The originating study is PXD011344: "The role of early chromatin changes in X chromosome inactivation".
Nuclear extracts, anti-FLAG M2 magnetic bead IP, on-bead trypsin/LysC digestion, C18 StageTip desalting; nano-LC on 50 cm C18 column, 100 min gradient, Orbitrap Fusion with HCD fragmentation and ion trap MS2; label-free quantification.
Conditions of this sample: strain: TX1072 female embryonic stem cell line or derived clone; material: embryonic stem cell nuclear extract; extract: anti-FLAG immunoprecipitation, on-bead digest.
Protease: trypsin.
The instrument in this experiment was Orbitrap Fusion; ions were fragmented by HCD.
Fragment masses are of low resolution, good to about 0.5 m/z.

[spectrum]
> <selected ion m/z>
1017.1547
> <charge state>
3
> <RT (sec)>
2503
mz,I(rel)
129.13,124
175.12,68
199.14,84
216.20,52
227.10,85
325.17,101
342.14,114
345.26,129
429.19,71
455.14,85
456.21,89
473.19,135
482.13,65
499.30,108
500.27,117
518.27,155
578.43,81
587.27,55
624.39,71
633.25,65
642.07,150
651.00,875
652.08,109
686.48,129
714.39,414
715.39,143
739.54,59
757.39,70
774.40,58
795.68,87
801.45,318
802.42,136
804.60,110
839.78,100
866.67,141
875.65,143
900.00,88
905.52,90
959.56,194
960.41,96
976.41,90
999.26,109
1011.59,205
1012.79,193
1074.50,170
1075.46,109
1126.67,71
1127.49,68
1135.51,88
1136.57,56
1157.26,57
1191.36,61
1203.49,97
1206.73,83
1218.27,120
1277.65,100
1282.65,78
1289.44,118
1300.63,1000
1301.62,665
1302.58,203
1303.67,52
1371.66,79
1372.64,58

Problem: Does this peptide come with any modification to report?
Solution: None.

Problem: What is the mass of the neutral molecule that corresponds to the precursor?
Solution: 3048.442 Da; that is (m/z − 1.00728) times 3.

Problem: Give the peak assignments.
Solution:
m/z 175.12: y1
m/z 518.27: y4
m/z 714.39: y6
m/z 801.45: y7
m/z 959.56: y9
m/z 1074.50: y10
m/z 1203.49: y11
m/z 1300.63: y12
m/z 651.00: y12 2+
m/z 1371.66: y13
m/z 686.48: y13 2+
m/z 1191.36: y23 2+
m/z 1289.44: y25 2+
m/z 345.26: b3
m/z 473.19: b4
m/z 804.60: b15 2+
m/z 839.78: b16 2+
m/z 875.65: b17 2+
m/z 500.27: y4-H2O
m/z 1282.65: y12-H2O
m/z 199.14: b2-NH3
m/z 455.14: b4-H2O
m/z 456.21: b4-NH3
m/z 866.67: b17-H2O 2+
m/z 715.39: y6 M+1
m/z 802.42: y7 M+1
m/z 960.41: y9 M+1
m/z 1075.46: y10 M+1
m/z 1301.62: y12 M+1
m/z 1372.64: y13 M+1

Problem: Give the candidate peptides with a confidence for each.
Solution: QSEQPVKPVGPVMDDAAPEDSASPVSQQR
Posterior probability: 0.99
Could also be: -

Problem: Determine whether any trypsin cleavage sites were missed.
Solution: No.

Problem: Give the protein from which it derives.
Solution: TP53-binding protein 1 (Tp53bp1, P70399), residues 1074 to 1102; it is shared, with other genes numbering 1.

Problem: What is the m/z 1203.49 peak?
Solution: At m/z 1203.49: y11, corresponding to the last 11 residues (EDSASPVSQQR), charge 1+.

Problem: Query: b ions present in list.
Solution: b3, b4, b15, b16 and b17.